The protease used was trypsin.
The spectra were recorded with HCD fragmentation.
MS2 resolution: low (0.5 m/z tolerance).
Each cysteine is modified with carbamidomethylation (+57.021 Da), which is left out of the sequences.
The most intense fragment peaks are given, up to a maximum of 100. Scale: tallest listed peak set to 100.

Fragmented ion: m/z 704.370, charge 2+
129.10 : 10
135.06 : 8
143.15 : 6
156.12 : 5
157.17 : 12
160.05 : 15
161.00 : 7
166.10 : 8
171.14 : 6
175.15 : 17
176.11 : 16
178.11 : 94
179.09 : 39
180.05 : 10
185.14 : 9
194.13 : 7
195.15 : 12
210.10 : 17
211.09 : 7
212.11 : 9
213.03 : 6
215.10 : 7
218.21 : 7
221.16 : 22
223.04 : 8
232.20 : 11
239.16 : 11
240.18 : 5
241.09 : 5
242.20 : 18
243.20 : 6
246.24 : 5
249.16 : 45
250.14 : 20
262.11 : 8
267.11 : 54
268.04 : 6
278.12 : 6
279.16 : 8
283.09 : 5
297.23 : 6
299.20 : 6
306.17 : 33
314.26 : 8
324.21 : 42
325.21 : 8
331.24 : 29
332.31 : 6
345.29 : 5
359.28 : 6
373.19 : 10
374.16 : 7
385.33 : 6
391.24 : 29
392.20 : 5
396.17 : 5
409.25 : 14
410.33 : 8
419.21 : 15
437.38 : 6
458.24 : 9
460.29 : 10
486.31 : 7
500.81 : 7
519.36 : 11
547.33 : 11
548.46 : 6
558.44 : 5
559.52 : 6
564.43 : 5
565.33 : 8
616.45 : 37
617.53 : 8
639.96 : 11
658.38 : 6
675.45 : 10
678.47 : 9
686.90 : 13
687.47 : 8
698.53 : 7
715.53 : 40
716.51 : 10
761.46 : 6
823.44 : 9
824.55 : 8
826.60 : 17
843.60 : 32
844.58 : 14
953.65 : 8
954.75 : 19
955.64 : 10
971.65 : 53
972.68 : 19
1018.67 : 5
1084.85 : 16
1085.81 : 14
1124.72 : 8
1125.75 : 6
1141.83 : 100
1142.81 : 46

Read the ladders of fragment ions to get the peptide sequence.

The neutral mass calculated from the precursor m/z 704.370 and charge 2+ is 1406.725 Da.

y ladder from the C-terminus, baseline water + proton = 19.018:
y1 175.15: +156.13 = R
y2 232.20: +57.05 = G
y3 331.24: +99.04 = V
y4 460.29: +129.05 = E
y5 559.52: +99.23 = V
y6 616.45: +56.93 = G
y7 715.53: +99.08 = V
y8 843.60: +128.07 = K/Q
y9 971.65: +128.05 = K/Q
y10 1084.85: +113.20 = L/I
y11 1141.83: +56.98 = G
Whole peptide (MH+) minus the last y ion: 265.90 = a gap consistent with E + H

Stepping through the b ions from the N-terminus, beginning from a proton (1.007):
b2 267.11: +266.10 = a gap consistent with E + H
b3 324.21: +57.10 = G
b4 437.38: +113.17 = L/I
b5 565.33: +127.95 = K/Q

The steps fix (266.10 Da)GL(K/Q)(K/Q)VGVEVGR, where a mass stands for residues that they leave open. Any L could be I.

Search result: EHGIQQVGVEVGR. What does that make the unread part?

- EH: calculated 266.102, observed 266.10
The peptide's calculated mass is 1406.727 Da.

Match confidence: firm, 99%
Matched peaks: y1 = 175.15 | y2 = 232.20 | y3 = 331.24 | y4 = 460.29 | y5 = 559.52 | y6 = 616.45 | y7 = 715.53 | y8 = 843.60 | y9 = 971.65 | y10 = 1084.85 | y11 = 1141.83 | y12 2+ = 639.96 | b2 = 267.11 | b3 = 324.21 | b4 = 437.38 | b5 = 565.33 | y1-H2O = 157.17 | y3-NH3 = 314.26 | y7-NH3 = 698.53 | y8-NH3 = 826.60 | y9-H2O = 953.65 | y11-NH3 = 1124.72 | b2-H2O = 249.16 | b3-H2O = 306.17 | b4-H2O = 419.21 | b5-H2O = 547.33 | b6-H2O = 675.45 | a2 = 239.16 | a4 = 409.25 | y6 isotope = 617.53 | y7 isotope = 716.51 | y8 isotope = 844.58 | y9 isotope = 972.68 | y10 isotope = 1085.81 | y11-NH3 isotope = 1125.75 | y11 isotope = 1142.81